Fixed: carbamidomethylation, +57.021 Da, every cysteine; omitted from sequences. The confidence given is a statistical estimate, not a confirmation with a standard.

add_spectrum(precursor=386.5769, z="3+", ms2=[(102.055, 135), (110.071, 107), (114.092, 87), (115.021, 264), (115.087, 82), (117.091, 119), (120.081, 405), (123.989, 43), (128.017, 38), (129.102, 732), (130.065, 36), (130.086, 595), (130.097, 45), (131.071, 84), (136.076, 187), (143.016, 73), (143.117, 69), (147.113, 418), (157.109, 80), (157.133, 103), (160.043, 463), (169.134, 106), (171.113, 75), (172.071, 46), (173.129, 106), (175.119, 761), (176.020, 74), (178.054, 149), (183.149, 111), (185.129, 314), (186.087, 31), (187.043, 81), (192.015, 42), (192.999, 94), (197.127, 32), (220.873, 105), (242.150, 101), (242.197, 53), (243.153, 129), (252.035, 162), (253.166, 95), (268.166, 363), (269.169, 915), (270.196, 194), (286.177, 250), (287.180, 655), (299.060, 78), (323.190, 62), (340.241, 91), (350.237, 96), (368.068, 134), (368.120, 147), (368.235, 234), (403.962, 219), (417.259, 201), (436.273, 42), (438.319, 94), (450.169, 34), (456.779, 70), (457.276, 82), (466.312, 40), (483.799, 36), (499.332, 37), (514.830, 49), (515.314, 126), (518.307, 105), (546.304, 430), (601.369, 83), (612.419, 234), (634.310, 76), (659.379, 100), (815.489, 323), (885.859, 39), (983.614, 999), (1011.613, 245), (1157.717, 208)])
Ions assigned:
ion	m/z
imm(E)	102.055
imm(F)	120.081
y1-H2O	129.102
y1-NH3	130.086
y1	147.113
a2	242.197
b2-NH3	253.166
b2	270.196
b3	417.259
b7++	456.779
internal IRPV	466.312
y4	499.332
a4	518.307
b4	546.304
y5	612.419
b5	659.379
b6	815.489
y8-H2O	983.614
b8	1011.613
prec	1157.717
Sequences that fit:
#1 RIFEIRPVK, 99%
Mods: none
Precursor error: +0.7 ppm
Explained intensity: 40%
Bonds covered: 7 of 8
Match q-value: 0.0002
Precursor neutral mass: 1156.709 Da
Order taken from the database: R1-I2

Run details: The proteins underwent trypsin digestion. Data acquired on Orbitrap Fusion. Fragment m/z values are singly charged equivalents where a charge could be assigned, and as recorded otherwise.